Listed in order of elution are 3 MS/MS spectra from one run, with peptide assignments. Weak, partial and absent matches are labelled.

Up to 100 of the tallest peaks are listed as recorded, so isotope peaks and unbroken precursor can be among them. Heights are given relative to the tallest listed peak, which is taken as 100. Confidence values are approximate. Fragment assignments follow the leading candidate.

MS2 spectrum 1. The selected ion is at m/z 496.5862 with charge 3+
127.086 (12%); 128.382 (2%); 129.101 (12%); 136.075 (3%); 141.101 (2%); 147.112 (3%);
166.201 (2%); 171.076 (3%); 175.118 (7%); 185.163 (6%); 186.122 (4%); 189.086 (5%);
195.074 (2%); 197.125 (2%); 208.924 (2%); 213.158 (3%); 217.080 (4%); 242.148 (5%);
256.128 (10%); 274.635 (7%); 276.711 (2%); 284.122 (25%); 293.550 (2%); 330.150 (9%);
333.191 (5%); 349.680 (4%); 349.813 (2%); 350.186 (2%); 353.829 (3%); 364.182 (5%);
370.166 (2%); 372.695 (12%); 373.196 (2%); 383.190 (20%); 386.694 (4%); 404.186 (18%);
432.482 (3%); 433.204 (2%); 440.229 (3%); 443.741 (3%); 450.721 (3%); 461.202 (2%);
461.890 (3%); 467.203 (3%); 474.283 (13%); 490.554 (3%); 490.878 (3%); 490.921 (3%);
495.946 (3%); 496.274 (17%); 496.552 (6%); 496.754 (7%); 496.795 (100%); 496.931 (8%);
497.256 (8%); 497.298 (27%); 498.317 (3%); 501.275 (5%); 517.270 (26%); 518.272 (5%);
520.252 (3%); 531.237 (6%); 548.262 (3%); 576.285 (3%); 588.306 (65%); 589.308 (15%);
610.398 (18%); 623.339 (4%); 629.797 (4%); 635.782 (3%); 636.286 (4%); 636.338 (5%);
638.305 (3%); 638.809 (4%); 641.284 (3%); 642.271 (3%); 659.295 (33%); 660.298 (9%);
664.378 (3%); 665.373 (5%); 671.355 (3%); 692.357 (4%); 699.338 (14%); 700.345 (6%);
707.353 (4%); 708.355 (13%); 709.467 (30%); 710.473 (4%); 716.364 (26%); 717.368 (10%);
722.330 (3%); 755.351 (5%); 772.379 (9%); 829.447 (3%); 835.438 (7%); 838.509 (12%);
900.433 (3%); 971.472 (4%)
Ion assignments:
y1: 175.118
a2: 189.086
b2: 217.080
int QL: 242.148
b5++: 330.150
y6-H2O++: 349.680
b6++: 386.694
y3: 404.186
b7++: 450.721
y4: 517.270
y4 isotope: 518.272
b4: 531.237
y5: 588.306
y5 isotope: 589.308
y10++: 636.338
b5-H2O: 641.284
b5-NH3: 642.271
b5: 659.295
b5 isotope: 660.298
y6-NH3: 699.338
y6-NH3 isotope: 700.345
y6: 716.364
y6 isotope: 717.368
b6-NH3: 755.351
b6: 772.379
y7: 829.447
b7: 900.433
b8: 971.472
Candidate peptides:
1) SEK(+57.02)EQLQALNDR	low, 40%
2) SEKE(+57.02)QLQALNDR	very low, 35%

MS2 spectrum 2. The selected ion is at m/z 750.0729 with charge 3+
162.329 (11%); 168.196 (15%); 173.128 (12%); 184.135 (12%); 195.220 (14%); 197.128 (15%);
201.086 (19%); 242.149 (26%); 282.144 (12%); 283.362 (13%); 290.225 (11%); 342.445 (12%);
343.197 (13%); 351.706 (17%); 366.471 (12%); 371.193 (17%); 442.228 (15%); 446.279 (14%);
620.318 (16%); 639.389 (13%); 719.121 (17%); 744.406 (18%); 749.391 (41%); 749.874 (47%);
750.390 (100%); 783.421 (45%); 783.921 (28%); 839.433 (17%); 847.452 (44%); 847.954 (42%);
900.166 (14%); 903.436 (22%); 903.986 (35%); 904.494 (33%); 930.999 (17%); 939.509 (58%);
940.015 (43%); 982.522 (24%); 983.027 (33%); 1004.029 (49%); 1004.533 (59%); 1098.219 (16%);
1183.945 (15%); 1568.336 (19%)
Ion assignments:
int EA: 201.086
b3: 242.149
a4: 343.197
b4: 371.193
b5: 442.228
y14++: 783.421
y14++ isotope: 783.921
y15++: 847.452
y15++ isotope: 847.954
y16++: 903.986
y16++ isotope: 904.494
y17-NH3++: 930.999
y17++: 939.509
y17++ isotope: 940.015
y18++: 1004.029
y18++ isotope: 1004.533
Candidate peptides:
1) AAVEALQSQALHATSQ(+0.98)QPLRK	very low, 35%
2) AAVEALQSQ(+0.98)ALHATSQQPLRK	very low, 25%
3) AAVEALQSQALHATSQQ(+0.98)PLRK	very low, 25%

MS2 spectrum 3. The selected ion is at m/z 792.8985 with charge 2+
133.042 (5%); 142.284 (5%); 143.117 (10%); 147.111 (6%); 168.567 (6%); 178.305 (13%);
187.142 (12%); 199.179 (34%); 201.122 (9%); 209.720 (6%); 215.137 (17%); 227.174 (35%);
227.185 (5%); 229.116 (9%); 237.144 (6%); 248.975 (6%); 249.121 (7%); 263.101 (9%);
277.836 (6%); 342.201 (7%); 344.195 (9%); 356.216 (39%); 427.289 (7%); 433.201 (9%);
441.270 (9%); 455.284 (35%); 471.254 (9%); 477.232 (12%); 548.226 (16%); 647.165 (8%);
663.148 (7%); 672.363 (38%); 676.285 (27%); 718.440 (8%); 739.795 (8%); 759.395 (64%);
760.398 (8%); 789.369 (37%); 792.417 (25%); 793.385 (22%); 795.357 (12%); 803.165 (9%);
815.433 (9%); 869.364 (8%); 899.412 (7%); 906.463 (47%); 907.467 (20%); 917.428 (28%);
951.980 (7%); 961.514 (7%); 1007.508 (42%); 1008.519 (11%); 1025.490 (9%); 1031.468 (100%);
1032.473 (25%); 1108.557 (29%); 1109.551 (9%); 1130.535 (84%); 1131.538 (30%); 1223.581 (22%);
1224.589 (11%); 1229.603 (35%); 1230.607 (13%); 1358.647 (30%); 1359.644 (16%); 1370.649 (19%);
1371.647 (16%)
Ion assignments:
y1: 147.111
a2: 187.142
b2: 215.137
b3-H2O: 344.195
b4: 477.232
y6: 672.363
y7: 759.395
y7 isotope: 760.398
y8: 906.463
y8 isotope: 907.467
y9: 1007.508
y9 isotope: 1008.519
y10: 1108.557
y10 isotope: 1109.551
y11: 1223.581
y11 isotope: 1224.589
y12: 1370.649
y12 isotope: 1371.647
Candidate peptides:
1) LTFDTTFSPNTGK(+27.99)K	high, 85%
Chemical formula: C71H109N17O24 | Monoisotopic mass: 1583.7831 Da | Mass error: -0.4 ppm

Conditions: The sample is from Homo sapiens. enzyme=trypsin. Fragmentation by HCD; spectra measured on Orbitrap Fusion Lumos.